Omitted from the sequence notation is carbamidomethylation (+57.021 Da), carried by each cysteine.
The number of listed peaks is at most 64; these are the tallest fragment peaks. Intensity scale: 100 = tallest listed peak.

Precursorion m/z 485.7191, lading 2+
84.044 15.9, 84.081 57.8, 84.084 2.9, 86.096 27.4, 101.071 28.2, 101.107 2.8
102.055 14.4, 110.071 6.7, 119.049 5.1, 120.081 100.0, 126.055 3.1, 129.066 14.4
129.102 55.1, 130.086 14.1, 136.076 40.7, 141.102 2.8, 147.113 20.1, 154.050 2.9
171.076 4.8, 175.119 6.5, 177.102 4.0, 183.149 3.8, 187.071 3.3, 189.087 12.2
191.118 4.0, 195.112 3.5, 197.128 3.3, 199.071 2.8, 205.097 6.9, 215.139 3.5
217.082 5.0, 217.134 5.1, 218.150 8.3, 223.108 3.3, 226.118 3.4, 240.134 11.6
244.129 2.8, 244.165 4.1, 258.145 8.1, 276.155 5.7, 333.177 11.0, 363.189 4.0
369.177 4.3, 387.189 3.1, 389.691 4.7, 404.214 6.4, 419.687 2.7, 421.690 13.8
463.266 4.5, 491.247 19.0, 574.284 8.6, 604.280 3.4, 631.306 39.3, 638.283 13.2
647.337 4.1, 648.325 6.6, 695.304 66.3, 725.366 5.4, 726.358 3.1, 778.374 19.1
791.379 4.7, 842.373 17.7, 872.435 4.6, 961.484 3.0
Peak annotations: y1 +K 147.113, y2 +E 276.155, y3 +G 333.177, y4 +A 404.214, y5 +S 491.247, y8 +FGM[Oxidation] 842.373, y8++ 421.690, b2 +GA 129.066, y1-H2O 129.102, y1-NH3 130.086, y2-H2O 258.145, y4-NH3 387.189, y6-CH4SO 574.284, y7-CH4SO 631.306, y8-CH4SO 778.374, y8-CH4SO++ 389.691, a2 101.071, int. FG-CO 177.102, int. GE 187.071, int. FG 205.097, immonium E-H2O 84.044, immonium K-NH3 84.081, immonium K 101.107, immonium E 102.055, immonium F 120.081
Match: GAFGM[Oxidation]SAGEK
Certainty: firm, 99%
Also possible: -
Mods: oxidation on M5
Calculated mass: 969.4226 Da
Mass error: +1.1 ppm
Intensity explained: 61%

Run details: The sample originates from Borreliella burgdorferi. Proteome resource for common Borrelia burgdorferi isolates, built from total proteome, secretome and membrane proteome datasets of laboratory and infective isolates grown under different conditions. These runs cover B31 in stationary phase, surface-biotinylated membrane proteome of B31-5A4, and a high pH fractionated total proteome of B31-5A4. Experimental condition: run type: fraction series; strain: B31-5A4; extract: total proteome, high pH reversed-phase fractionation; fraction: fraction 6.